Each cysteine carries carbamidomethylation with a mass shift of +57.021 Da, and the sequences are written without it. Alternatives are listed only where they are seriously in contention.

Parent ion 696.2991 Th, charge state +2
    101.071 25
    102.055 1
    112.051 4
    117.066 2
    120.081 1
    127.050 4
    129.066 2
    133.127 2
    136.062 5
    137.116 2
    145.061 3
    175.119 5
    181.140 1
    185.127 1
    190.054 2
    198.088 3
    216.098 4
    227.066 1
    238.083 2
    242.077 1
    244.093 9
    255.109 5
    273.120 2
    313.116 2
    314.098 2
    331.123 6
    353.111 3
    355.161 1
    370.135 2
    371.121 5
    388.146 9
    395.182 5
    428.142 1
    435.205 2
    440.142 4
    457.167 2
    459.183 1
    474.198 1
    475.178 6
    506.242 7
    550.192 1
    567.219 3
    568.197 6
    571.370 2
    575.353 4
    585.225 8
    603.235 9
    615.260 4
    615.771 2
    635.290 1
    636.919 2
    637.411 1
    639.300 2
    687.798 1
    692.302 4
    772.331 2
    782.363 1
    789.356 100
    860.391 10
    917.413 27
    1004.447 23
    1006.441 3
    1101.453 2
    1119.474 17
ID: GSQDSGAPGEAMER
Match probability: 99%
PTMs: none | Intensity explained: 83% | Taxon: Homo sapiens | Observed mass: 1390.584 Da | Order not fixed by the main ion series: G1-S2, M12-E13
Identified fragments:
    101.071 25 = imm Q
    102.055 1 = imm E
    112.051 4 = ?
    117.066 2 = a2
    120.081 1 = ?
    127.050 4 = b2-H2O
    129.066 2 = int GA
    133.127 2 = ?
    136.062 5 = ?
    137.116 2 = ?
    145.061 3 = b2
    175.119 5 = y1
    181.140 1 = ?
    185.127 1 = ?
    190.054 2 = ?
    198.088 3 = int SQ-H2O
    216.098 4 = int SQ
    227.066 1 = ?
    238.083 2 = ?
    242.077 1 = ?
    244.093 9 = int QD
    255.109 5 = b3-H2O
    273.120 2 = b3
    313.116 2 = int SQD-H2O
    314.098 2 = ?
    331.123 6 = int SQD
    353.111 3 = ?
    355.161 1 = int APGE
    370.135 2 = b4-H2O
    371.121 5 = b4-NH3
    388.146 9 = b4
    395.182 5 = y7++
    428.142 1 = ?
    435.205 2 = y3
    440.142 4 = ?
    457.167 2 = b5-H2O
    459.183 1 = ?
    474.198 1 = ?
    475.178 6 = b5
    506.242 7 = y4
    550.192 1 = ?
    567.219 3 = ?
    568.197 6 = ?
    571.370 2 = ?
    575.353 4 = ?
    585.225 8 = b7-H2O
    603.235 9 = b7
    615.260 4 = y12-H2O++
    615.771 2 = ?
    635.290 1 = y5
    636.919 2 = ?
    637.411 1 = ?
    639.300 2 = ?
    687.798 1 = ?
    692.302 4 = y6
    772.331 2 = y7-NH3
    782.363 1 = ?
    789.356 100 = y7
    860.391 10 = y8
    917.413 27 = y9
    1004.447 23 = y10
    1006.441 3 = ?
    1101.453 2 = y11-H2O
    1119.474 17 = y11

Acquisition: Sample from Homo sapiens. Experimental condition: extract: whole proteome; method: triplex SILAC (light/medium/heavy), basic reversed-phase fractionation, Q Exactive; silac mix: light DMSO, medium lenalidomide 1 uM, heavy lenalidomide 10 uM; fraction: 03. Proteins were proteolysed with trypsin. The fragments were produced by HCD.